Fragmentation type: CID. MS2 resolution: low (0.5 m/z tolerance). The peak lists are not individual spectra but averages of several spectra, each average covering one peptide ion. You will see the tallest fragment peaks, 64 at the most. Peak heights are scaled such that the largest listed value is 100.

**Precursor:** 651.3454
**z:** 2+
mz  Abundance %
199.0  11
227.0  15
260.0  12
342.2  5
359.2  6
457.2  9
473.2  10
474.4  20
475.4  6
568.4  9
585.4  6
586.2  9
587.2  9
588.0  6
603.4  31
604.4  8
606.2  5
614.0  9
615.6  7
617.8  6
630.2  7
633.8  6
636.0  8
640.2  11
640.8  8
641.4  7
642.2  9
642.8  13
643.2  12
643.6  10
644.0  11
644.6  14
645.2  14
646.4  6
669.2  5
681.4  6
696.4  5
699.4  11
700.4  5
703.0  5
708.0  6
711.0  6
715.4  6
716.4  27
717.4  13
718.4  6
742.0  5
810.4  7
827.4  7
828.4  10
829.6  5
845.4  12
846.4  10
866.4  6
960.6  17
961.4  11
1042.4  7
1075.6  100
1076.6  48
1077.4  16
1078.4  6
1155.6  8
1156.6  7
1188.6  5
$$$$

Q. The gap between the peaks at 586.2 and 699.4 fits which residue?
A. They sit 113.2 apart, and that matches leucine or isoleucine (L/I) (residue mass 113.1).

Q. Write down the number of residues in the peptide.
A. 11 amino acid residues.

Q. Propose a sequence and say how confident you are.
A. ILDDEIEDVLK (99%)

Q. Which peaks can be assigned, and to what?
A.
mz,ion
260.0,y2
359.2,y3
474.4,y4
603.4,y5
716.4,y6
845.4,y7
960.6,y8
1075.6,y9
1188.6,y10
227.0,b2
457.2,b4
586.2,b5
699.4,b6
828.4,b7
1042.4,b9
1155.6,b10
585.4,y5-H2O
827.4,y7-H2O
568.4,b5-H2O
681.4,b6-H2O
810.4,b7-H2O
642.2,precursor-H2O 2+
643.2,precursor-NH3 2+
475.4,y4 isotope
604.4,y5 isotope
700.4,b6 isotope
717.4,y6 isotope
829.6,b7 isotope
961.4,y8 isotope
1076.6,y9 isotope
1156.6,b10 isotope

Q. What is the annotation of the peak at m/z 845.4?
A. The ion y7 gives the peak at m/z 845.4; it corresponds to the last 7 residues (EIEDVLK), charge 1+.

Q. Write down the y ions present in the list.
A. y2, y3, y4, y5, y6, y7, y8, y9 and y10.

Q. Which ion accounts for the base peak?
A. The m/z 1075.6 peak is y9, meaning the last 9 residues (DDEIEDVLK), charge 1+.

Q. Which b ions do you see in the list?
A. b2, b4, b5, b6, b7, b9 and b10.